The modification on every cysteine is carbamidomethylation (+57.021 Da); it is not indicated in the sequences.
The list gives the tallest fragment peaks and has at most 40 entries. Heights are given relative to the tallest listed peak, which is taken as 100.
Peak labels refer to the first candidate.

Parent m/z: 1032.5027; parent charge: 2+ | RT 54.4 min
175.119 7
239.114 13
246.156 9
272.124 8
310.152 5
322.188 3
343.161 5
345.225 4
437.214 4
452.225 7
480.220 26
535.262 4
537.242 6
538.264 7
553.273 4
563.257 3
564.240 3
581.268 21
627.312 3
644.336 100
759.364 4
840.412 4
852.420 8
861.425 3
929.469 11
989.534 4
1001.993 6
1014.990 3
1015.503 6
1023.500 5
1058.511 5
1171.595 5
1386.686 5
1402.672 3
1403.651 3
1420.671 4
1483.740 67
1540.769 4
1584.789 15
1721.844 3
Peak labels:
  175.119 y1+
  246.156 y2+
  644.336 y6+
  759.364 y7+
  929.469 y9+
  1058.511 y10+
  1171.595 y11+
  1386.686 y13+
  1483.740 y14+
  1584.789 y15+
  1721.844 y16+
  861.425 y16++
  272.124 b2+
  343.161 b3+
  480.220 b4+
  581.268 b5+
  1420.671 b13+
  627.312 y6-NH3+
  852.420 y16-H2O++
  563.257 b5-H2O+
  1402.672 b13-H2O+
  1403.651 b13-NH3+
  452.225 a4+
  553.273 a5+
  1023.500 p-H2O++
  239.114 int(HT)
  310.152 int(AHT)
  322.188 int(LAH)
Sequence: (carb)-DLAHTPSQLEGLDPATEAR [very high, 99%]
Molecular formula: C86H138N26O33
Mass error: -0.5 ppm
Explained intensity: 86%
Protein: Cyclin-K (CCNK, O75909)
Position in protein: 30-48
Measured neutral mass: 2062.991 Da
Order not shown by the fragments: D1-L2, S7-Q8, G11-L12, P14-E17

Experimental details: The sample is from Homo sapiens. Sample details: clinical group: histologically normal; time: adult; material: CD4+ T cells; extract: basic reversed-phase peptide fractionation; method: basic reversed-phase fractionation, LTQ Orbitrap Elite; fraction: 19. Enzyme: trypsin. For these spectra the fragmentation method was HCD.